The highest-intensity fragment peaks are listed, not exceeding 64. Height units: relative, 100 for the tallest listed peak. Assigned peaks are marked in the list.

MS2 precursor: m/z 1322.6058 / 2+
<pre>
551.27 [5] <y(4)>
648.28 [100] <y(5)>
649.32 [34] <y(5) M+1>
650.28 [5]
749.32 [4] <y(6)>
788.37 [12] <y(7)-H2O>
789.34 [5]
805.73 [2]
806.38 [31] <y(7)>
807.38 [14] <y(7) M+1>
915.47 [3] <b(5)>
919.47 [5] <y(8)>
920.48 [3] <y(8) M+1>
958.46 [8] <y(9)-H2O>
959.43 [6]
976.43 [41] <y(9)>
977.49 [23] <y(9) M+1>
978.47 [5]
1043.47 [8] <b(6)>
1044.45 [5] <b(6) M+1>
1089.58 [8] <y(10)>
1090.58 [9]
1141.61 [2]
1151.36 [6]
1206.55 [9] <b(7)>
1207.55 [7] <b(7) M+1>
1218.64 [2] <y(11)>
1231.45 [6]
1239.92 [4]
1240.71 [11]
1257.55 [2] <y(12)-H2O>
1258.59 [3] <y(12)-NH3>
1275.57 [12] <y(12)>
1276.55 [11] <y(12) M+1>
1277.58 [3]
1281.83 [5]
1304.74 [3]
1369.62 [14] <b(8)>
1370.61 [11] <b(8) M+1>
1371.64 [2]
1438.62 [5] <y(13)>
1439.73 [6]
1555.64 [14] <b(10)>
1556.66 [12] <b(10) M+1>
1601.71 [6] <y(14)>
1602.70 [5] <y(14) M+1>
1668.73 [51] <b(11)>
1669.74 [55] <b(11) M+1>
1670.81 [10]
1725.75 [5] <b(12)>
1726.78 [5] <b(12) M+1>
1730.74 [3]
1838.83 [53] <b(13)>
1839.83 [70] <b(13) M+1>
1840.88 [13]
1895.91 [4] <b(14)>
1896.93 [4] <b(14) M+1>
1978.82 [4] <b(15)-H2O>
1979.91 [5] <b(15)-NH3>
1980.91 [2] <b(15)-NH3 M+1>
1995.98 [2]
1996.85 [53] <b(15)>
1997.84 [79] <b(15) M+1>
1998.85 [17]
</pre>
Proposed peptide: [TMTpro]-NYM[Oxidation]DAQYYGEIGIGTPPQC[Carbamidomethyl]F, very strong, 99%
Mods: a TMTpro tag on the N-terminus, oxidation on M3 and carbamidomethylation on C19
Formula: C112[13C]7H171N25[15N]2O37S2
Monoisotopic mass: 2643.1946 Da
Precursor error: +0.9 ppm
Explained intensity: 87%
Source protein: Cathepsin D (CTSD, P07339)
Location: 73-92
Species: Homo sapiens
Neutral mass: 2643.197 Da
Stretches of unproven order: N1-A5, P17-F20

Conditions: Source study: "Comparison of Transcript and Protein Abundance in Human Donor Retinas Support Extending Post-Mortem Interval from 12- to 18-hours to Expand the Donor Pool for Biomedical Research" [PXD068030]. Sample from Homo sapiens. Sample conditions: material: retina (macular punch inferior to fovea); mixed in multiplex: post-mortem interval 12 h and 18 h, 7 donors; fraction: high pH fraction 22% acetonitrile. Digestion was done with trypsin. The instrument in this experiment was Orbitrap Eclipse; ions were fragmented by CID. Low-resolution MS/MS; allow 0.5 m/z on fragment masses.